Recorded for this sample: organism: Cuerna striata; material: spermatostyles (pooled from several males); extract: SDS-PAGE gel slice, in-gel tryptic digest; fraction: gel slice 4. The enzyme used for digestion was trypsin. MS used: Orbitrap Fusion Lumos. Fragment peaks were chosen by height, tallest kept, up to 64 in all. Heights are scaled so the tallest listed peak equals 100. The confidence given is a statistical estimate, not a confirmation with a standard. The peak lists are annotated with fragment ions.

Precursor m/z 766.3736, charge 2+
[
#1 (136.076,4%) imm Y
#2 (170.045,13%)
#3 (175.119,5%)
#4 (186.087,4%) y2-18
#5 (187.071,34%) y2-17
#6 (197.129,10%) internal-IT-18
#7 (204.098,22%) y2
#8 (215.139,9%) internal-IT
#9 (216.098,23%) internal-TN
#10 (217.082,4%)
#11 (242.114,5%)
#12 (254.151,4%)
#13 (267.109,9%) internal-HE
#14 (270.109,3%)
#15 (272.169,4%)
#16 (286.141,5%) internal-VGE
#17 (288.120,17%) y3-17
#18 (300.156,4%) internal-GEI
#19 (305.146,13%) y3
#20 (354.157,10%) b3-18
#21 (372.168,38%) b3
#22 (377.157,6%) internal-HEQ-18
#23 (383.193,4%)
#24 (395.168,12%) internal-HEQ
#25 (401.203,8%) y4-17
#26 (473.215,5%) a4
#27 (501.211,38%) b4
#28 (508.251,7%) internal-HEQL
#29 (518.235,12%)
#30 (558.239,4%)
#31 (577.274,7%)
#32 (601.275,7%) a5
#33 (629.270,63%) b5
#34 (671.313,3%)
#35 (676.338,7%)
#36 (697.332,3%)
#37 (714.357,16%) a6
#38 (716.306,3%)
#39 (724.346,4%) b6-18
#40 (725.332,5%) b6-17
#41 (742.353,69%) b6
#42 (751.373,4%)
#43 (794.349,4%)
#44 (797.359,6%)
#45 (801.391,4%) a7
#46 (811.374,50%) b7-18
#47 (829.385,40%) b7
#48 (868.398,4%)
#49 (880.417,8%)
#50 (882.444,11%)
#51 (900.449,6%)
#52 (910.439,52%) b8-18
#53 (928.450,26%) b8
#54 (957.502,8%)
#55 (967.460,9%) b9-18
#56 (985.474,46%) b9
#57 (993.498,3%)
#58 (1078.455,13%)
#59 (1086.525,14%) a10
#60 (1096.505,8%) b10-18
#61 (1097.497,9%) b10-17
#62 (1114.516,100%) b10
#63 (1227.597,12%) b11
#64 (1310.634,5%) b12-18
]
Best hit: AYHEQLSVGEITNA
Chance of being right: 99%
PTMs: none
Intensity explained: 84%
Bonds covered: 10 of 13
Cleavage: one end was not made by the enzyme
Residues whose order the peaks leave open: A1-H3, N13-A14